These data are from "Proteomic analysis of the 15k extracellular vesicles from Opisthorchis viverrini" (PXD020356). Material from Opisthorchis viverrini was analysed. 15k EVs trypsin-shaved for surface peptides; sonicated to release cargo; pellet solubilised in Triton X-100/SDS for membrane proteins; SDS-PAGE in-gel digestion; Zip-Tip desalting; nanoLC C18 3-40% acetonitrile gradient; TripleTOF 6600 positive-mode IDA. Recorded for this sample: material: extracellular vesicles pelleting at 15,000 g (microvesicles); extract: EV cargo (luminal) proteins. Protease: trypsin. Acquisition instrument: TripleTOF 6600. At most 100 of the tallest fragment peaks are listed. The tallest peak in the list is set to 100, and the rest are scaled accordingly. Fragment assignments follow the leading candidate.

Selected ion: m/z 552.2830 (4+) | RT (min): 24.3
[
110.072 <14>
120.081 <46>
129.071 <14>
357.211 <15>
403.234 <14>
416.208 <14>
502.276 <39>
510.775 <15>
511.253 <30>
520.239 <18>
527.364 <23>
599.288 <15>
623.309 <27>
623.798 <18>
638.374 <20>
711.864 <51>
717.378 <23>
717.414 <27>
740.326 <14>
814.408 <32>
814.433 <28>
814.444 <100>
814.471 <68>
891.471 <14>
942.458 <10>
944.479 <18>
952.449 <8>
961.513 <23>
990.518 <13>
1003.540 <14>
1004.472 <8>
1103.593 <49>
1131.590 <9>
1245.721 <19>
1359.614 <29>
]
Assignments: 403.23 [y3 +VER], 717.38 [y6 +SQV], 814.44 [y7 +P], 961.51 [y8 +F], 1131.59 [b10], 623.31 [b11++ +N], 944.48 [y8-NH3], 110.07 [immonium H], 120.08 [immonium F]
Best candidate: HTLHAALC[Carbamidomethyl]VQNFPSQVVER (fairly high)
Modified residues: carbamidomethylation on C8; Elemental formula: C96H152N30O28S; Calculated monoisotopic mass: 2205.1113 Da; Precursor mass error: -3.8 ppm; Share of listed intensity explained: 31%; Precursor neutral mass: 2205.103 Da; Residues whose order the peaks leave open: H1-Q10, S14-V16, V17-R19